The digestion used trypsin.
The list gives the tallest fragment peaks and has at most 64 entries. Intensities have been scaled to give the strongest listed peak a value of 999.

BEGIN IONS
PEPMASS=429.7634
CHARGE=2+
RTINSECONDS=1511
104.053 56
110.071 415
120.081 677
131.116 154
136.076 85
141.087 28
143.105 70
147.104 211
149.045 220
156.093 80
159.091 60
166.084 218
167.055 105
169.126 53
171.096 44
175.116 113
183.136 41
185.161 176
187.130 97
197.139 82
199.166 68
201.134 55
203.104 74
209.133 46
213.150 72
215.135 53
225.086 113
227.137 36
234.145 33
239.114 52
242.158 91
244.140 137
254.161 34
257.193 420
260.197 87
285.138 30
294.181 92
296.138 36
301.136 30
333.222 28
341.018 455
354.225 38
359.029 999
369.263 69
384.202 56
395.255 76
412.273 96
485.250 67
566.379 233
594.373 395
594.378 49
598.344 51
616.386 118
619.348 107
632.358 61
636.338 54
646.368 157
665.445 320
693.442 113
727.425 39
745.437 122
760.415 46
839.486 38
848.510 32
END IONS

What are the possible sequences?
LVRPQVF 95%

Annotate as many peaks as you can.
166.08  y1
646.37  y5
745.44  y6
369.26  b3
594.37  b5
693.44  b6
566.38  a5
665.45  a6
120.08  Imm-F